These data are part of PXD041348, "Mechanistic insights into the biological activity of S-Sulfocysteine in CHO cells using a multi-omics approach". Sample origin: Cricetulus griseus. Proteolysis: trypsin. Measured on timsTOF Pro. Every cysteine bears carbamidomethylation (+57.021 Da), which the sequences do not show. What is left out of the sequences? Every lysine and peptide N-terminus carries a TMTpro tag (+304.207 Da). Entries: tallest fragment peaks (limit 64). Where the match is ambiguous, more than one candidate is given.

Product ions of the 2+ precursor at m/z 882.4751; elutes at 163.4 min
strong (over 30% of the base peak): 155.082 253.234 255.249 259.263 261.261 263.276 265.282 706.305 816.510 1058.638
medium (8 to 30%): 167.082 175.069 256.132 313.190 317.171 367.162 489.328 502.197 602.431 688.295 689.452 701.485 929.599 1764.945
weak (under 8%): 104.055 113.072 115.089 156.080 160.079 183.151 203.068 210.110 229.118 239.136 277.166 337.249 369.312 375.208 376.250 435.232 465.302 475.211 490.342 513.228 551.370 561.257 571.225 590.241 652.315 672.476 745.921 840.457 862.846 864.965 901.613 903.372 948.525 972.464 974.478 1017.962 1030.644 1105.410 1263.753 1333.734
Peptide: AILVDLEPGTMDSV [99%]
Modifications: only the fixed ones
Monoisotopic mass: 1762.9347 Da
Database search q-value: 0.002
Order not shown by the fragments: I2-V4, P8-V14
Ion assignments:
376.250 → b1
502.197 → internal PGTMD
688.295 → y7-H2O
701.485 → b4
706.305 → y7
816.510 → b5
929.599 → b6
1030.644 → a7
1058.638 → b7